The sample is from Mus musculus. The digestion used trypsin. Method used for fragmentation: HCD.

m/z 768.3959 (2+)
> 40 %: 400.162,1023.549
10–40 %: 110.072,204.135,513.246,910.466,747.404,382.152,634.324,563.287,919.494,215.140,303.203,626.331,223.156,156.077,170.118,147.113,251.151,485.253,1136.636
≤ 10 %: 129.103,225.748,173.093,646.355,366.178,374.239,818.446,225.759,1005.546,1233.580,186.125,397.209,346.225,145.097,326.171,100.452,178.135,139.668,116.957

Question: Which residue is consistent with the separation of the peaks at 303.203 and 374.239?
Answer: Observed difference: 71.036. Matching residue: alanine (A). Residue mass: 71.037.

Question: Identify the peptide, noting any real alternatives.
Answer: FDHILYTGNTAVGK
P(correct): 0.99
Could also be: none

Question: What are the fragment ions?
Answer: immonium H = 110.072 | y1-H2O = 129.103 | internal TA-CO = 145.097 | y1 = 147.113 | internal TA = 173.093 | y2-H2O = 186.125 | y2 = 204.135 | internal HI-CO = 223.156 | internal HI = 251.151 | y3 = 303.203 | internal DHI = 366.178 | y4 = 374.239 | b3-H2O = 382.152 | b3 = 400.162 | a4 = 485.253 | b4 = 513.246 | b5 = 626.331 | y7 = 646.355 | y8 = 747.404 | y9 = 910.466 | y10-H2O = 1005.546 | y10 = 1023.549 | y11 = 1136.636

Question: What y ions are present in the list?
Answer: y1, y2, y3, y4, y7, y8, y9, y10 and y11.

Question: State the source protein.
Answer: Aldehyde dehydrogenase family 3 member A2 (Aldh3a2, P47740), residues 178 to 191; number of other genes with the same peptide: 2.

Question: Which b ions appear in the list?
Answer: b3, b4 and b5.